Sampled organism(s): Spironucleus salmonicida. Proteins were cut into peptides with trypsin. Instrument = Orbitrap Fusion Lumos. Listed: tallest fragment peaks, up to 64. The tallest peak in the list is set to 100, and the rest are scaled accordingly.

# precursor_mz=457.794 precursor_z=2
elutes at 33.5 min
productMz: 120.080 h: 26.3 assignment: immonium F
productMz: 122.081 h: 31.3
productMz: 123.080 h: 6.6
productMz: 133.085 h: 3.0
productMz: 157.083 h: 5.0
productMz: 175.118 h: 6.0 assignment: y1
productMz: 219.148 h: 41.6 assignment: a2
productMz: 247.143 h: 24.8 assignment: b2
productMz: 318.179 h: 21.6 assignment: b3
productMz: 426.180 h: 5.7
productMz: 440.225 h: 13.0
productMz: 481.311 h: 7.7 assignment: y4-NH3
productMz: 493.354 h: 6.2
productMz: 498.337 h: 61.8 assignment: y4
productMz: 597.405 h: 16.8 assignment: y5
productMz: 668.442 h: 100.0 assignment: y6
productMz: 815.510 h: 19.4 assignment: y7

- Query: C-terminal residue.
  R = arginine.

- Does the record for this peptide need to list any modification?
  No, none.

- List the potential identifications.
  VFAVPLLR
Assignment confidence: secure